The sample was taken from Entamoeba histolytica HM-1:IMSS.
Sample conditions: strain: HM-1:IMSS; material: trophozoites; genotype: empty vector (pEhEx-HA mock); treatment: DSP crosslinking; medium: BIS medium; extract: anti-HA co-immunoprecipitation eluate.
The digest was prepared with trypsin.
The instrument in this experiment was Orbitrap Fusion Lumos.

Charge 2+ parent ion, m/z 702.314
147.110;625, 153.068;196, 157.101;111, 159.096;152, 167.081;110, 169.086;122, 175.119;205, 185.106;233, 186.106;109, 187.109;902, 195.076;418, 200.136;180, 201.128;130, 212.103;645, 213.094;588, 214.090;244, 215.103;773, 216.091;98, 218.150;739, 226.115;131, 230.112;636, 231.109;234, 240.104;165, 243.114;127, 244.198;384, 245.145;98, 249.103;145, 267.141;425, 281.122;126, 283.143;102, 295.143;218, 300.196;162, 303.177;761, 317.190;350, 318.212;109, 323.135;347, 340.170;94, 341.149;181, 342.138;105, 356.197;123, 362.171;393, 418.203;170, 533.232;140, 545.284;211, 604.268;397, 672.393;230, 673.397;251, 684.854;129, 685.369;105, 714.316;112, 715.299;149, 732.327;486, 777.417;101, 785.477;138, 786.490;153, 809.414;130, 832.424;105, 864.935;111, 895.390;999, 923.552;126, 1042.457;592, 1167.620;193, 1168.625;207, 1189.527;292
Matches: {"DVFFYQADDQR": "99%"}
Monoisotopic mass: 1402.6153 Da
Bonds covered: 9 of 10
Source protein: Tubulin gamma chain (G-TUB, P54401)
Position in protein: 48-58
Matched peaks: {"y1": 175.119, "a2": 187.109, "b2": 215.103, "y2": 303.177, "b3": 362.171, "y3": 418.203, "y4": 533.232, "y5": 604.268, "y6-18": 714.316, "y6-17": 715.299, "y6": 732.327, "y7": 895.390, "y8": 1042.457, "y9": 1189.527}